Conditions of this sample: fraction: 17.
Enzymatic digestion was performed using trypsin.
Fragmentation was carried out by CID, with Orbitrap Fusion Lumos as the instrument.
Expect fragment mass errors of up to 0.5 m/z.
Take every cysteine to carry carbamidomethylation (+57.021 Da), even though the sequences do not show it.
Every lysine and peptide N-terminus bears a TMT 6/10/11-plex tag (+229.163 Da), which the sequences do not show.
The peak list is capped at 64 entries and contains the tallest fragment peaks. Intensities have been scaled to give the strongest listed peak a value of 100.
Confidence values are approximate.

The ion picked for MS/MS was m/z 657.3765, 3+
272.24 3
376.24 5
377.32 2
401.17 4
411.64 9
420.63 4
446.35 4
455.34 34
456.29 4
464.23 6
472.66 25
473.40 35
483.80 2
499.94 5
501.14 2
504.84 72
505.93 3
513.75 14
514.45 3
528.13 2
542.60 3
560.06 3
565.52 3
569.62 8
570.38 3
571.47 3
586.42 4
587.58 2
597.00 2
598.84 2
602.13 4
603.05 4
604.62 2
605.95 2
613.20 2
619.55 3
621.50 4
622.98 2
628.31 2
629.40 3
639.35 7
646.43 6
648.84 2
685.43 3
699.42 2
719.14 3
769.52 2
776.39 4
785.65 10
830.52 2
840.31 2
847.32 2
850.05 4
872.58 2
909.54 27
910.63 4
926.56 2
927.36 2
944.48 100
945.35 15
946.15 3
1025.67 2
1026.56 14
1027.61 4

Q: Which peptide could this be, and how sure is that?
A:
  ILDPTASVPSVFIEPR - 99%

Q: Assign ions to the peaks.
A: 272.24: y2, 401.17: y3, 472.66: y8^2, 504.84: b8-H2O^2, 605.95: b10^2, 785.65: b13^2, 847.32: y7, 850.05: b14^2, 909.54: b7-H2O, 910.63: b7-H2O 13C, 944.48: y8, 945.35: y8 13C, 1026.56: b8, 1027.61: b8 13C

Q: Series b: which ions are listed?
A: b8, b10, b13 and b14.